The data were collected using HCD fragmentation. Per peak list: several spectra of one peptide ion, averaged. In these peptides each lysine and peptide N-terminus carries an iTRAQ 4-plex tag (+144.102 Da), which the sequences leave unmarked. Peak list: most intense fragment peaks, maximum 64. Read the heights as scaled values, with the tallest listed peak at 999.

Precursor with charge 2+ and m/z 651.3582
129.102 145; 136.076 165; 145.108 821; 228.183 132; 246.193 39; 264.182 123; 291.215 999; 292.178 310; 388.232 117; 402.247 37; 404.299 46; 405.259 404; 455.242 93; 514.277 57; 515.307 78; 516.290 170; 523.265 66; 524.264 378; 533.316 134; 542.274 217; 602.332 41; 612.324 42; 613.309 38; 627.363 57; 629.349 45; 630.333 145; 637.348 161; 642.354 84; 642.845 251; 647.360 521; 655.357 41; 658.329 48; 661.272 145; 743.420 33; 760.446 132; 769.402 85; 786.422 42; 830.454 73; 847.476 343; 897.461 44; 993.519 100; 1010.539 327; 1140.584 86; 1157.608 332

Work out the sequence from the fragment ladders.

With m/z 651.3582 and charge 2+, the precursor has a neutral mass of 1300.702 Da.

Start at 19.018 (water plus a proton) and follow the y series from the C-terminus:
y1 291.215: +272.197 = K(+144.10)
y2 405.259: +114.044 = N
y3 533.316: +128.057 = Q
y4 647.360: +114.044 = N
y5 760.446: +113.086 = L/I
y6 847.476: +87.030 = S
y7 1010.539: +163.063 = Y
Difference between MH+ and the last y ion: 291.17 = F with the terminal +144.10

b fragments, read from the N-terminus, starting with one proton (1.007):
b1 292.178: +291.171 = F with the terminal +144.10
b2 455.242: +163.064 = Y
b3 542.274: +87.032 = S
b4 655.357: +113.083 = L/I
b5 769.402: +114.045 = N
b6 897.461: +128.059 = Q
From the end of the b ladder to the whole peptide (MH+, less water): 386.24 = a gap consistent with K(+144.10) + N

The match is the peptide FYSINQNK. Its calculated mass is 1300.702 Da. Note that the steps do not separate L from I.

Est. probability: 0.99
What each peak is: 291.215 -> y1; 145.108 -> whole tag; 647.360 -> y4; 405.259 -> y2; 524.264 -> b3-18; 847.476 -> y6; 1010.539 -> y7; 292.178 -> b1; 642.845 -> p-17^2; 542.274 -> b3; 516.290 -> y3-17; 136.076 -> immonium Y; 637.348 -> b4-18; 630.333 -> y4-17; 533.316 -> y3; 760.446 -> y5; 264.182 -> a1; 388.232 -> y2-17; 455.242 -> b2; 769.402 -> b5; 642.354 -> p-18^2; 515.307 -> y3-18; 830.454 -> y6-17; 627.363 -> a4; 514.277 -> a3; 629.349 -> y4-18; 897.461 -> b6; 655.357 -> b4; 743.420 -> y5-17